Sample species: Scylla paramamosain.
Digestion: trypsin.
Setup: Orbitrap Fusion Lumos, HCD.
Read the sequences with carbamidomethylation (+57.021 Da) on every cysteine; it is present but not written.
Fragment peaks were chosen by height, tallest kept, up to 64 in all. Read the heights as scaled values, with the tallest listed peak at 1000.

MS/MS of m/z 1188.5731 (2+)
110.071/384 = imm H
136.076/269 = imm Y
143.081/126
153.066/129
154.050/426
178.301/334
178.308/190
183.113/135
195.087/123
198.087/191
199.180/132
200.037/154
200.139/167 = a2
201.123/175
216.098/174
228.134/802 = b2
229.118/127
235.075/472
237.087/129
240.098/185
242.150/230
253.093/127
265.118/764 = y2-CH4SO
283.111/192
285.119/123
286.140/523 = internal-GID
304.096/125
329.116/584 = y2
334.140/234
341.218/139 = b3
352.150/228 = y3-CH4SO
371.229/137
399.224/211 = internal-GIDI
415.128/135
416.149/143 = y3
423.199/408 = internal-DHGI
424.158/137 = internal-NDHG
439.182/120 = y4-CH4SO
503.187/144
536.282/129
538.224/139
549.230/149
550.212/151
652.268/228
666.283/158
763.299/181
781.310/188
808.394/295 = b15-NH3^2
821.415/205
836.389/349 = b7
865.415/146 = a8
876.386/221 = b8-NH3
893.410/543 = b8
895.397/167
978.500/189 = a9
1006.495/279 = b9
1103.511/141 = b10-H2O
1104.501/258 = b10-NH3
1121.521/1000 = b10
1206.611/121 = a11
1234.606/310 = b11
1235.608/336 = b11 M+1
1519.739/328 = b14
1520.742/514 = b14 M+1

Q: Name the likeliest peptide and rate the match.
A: INIENDHGIDILGDIIQSSM(ox)Y (prob. 99%)